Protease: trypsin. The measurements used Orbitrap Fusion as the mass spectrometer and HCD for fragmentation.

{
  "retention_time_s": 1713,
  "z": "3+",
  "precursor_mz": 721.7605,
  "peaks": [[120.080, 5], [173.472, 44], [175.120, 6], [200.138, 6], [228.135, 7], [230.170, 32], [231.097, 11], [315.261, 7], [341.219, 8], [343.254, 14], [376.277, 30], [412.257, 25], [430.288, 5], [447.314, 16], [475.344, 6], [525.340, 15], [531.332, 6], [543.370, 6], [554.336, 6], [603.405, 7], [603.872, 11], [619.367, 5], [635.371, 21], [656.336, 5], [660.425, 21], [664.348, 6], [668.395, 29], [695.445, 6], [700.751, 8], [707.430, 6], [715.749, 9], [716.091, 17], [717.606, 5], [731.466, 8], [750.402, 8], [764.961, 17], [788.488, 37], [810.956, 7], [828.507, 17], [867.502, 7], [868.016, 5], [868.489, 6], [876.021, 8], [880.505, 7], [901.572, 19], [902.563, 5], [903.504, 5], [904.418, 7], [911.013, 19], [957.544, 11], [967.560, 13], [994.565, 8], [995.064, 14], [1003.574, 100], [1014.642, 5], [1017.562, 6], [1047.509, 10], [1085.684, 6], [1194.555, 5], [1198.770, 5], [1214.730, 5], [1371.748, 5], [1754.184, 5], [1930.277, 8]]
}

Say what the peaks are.
376.277 y1 | 475.344 y2 | 635.371 y3 | 750.402 y4 | 554.336 y5²⁺ | 603.872 y6²⁺ | 668.395 y7²⁺ | 810.956 y10²⁺ | 867.502 y11²⁺ | 911.013 y12²⁺ | 343.254 b1 | 430.288 b2 | 543.370 b3 | 828.507 b6 | 957.544 b7 | 707.430 b9²⁺ | 764.961 b10²⁺ | 315.261 a1 | 715.749 p-H2O³⁺ | 716.091 p-NH3³⁺ | 230.170 tag ion

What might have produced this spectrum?
(+229.16)-LSLGIDEVK(+229.16)DC(+57.02)VK(+229.16) (secure, 99%)

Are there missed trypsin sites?
Yes; the enzyme missed 1, after K9.

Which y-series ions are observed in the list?
y1, y2, y3, y4, y5, y6, y7, y10, y11 and y12.

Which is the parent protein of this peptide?
Peptidyl serine alpha-galactosyltransferase (SGT1, H3JU05), residues 590 to 602 (not unique: other genes encoding it, 1).

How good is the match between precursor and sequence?
Calculated m/z: 721.7603; error: +0.3 ppm.